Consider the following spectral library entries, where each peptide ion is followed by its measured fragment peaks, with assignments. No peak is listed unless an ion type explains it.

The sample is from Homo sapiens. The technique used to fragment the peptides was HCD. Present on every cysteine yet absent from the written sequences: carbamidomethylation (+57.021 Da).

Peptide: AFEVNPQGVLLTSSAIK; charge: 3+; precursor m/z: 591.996
m=101.07 i=110 "immonium Q"
m=102.06 i=162 "immonium E"
m=120.08 i=1000 "immonium F"
m=129.10 i=253 "y_1-H2O"
m=130.09 i=207 "y_1-NH3"
m=141.07 i=35 "internal SA-H2O"
m=147.11 i=434 "y_1"
m=157.13 i=80 "internal AI-CO"
m=159.08 i=106 "internal SA"
m=185.13 i=34 "internal AI"
m=185.17 i=77 "internal VL-CO"
m=186.12 i=68 "internal VN-CO"
m=187.14 i=74 "internal LT-CO"
m=191.12 i=583 "a_2"
m=197.13 i=62 "internal LT-H2O"
m=199.18 i=145 "internal LL-CO"
m=201.12 i=286 "y_4-NH3 2+"
m=211.11 i=66 "internal EV-H2O"
m=212.10 i=35 "internal NP"
m=213.16 i=34 "internal VL"
m=214.12 i=57 "internal VN"
m=215.14 i=83 "internal LT"
m=219.11 i=437 "b_2"
m=226.12 i=243 "internal PQ"
m=227.18 i=102 "internal LL"
m=229.12 i=148 "internal EV"
m=249.12 i=79 "internal FE-CO"
m=260.20 i=200 "y_2"
m=277.12 i=75 "internal FE"
m=283.14 i=143 "internal PQG"
m=325.15 i=37 "internal EVN-H2O"
m=343.16 i=74 "internal EVN"
m=347.16 i=67 "internal TSSA"
m=348.16 i=214 "b_3"
m=382.21 i=79 "internal PQGV"
m=415.25 i=82 "internal LLTS"
m=418.27 i=73 "y_4"
m=447.22 i=100 "b_4"
m=505.30 i=157 "y_5"
m=561.26 i=105 "b_5"
m=606.35 i=499 "y_6"
m=607.36 i=293 "y_12 2+"
m=719.43 i=409 "y_7"
m=826.38 i=59 "b_8-NH3"
m=832.52 i=438 "y_8"
m=843.40 i=198 "b_8"
m=942.47 i=81 "b_9"
m=988.61 i=263 "y_10"
How sure: confident, 99%

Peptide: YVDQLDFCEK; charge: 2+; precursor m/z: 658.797
m=101.07 i=36 "immonium Q"
m=102.06 i=23 "immonium E"
m=120.08 i=143 "immonium F"
m=129.10 i=114 "y_1-H2O"
m=130.09 i=32 "y_1-NH3"
m=133.04 i=25 "immonium C(cam)"
m=136.08 i=1000 "immonium Y"
m=147.11 i=97 "y_1"
m=235.14 i=643 "a_2"
m=244.09 i=50 "internal DQ"
m=258.15 i=26 "y_2-H2O"
m=263.14 i=176 "b_2"
m=276.15 i=43 "y_2"
m=436.18 i=39 "y_3"
m=583.25 i=88 "y_4"
m=698.28 i=141 "y_5"
m=811.36 i=93 "y_6"
m=939.42 i=38 "y_7"
m=1054.45 i=328 "y_8"
How sure: confident, 99%